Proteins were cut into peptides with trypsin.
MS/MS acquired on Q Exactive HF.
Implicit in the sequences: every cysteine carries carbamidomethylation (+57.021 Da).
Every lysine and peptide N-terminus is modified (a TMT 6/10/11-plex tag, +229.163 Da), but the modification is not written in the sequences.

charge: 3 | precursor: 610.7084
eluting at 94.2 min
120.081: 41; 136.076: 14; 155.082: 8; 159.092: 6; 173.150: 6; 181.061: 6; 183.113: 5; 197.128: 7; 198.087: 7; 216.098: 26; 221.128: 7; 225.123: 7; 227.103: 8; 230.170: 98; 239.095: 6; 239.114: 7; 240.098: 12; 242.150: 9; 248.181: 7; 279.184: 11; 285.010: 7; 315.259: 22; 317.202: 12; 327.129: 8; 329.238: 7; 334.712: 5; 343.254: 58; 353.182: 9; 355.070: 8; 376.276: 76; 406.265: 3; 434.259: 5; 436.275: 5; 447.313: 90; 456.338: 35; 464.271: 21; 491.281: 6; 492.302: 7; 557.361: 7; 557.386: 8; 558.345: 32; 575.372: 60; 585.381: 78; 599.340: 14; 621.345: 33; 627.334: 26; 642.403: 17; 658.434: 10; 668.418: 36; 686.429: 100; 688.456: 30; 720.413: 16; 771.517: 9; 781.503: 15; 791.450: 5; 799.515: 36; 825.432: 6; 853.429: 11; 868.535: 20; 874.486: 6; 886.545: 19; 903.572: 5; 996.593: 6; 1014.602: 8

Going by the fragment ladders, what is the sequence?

A precursor at m/z 610.7084 with charge 3+ means a neutral mass of 1829.103 Da.

y ions: C-terminus first, starting mass water plus a proton (19.018):
y1 376.276: +357.258 = K(+229.16)
y2 447.313: +71.037 = A
y3 575.372: +128.059 = Q
y4 688.456: +113.084 = L/I
Last y ion to MH+: 1141.65 = an unresolved gap

The b series is read from the N-terminus and starts from a proton (1.007):
b1 343.254: +342.247 = L/I with the terminal +229.16
b2 456.338: +113.084 = L/I
b3 585.381: +129.043 = E
b4 686.429: +101.048 = T
b5 799.515: +113.086 = L/I
b6 886.545: +87.030 = S
b7 1014.602: +128.057 = Q

b 1014.602 plus y 688.456 differs from the neutral mass plus two protons by 128.06 = Q

matched_peptide = IIETLSQQLQAK; calculated_mass = 1829.103 Da. The ladders do not distinguish L from I.

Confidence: confident
Labelled peaks: 198.087 SQ-H2O internal, 216.098 SQ internal, 230.170 whole tag, 242.150 QL internal, 315.259 a1, 343.254 b1, 376.276 y1, 447.313 y2, 456.338 b2, 557.361 y3-H2O, 557.386 a3, 558.345 y3-NH3, 575.372 y3, 585.381 b3, 658.434 a4, 668.418 b4-H2O, 686.429 b4, 688.456 y4, 771.517 a5, 781.503 b5-H2O, 799.515 b5, 868.535 b6-H2O, 886.545 b6, 996.593 b7-H2O, 1014.602 b7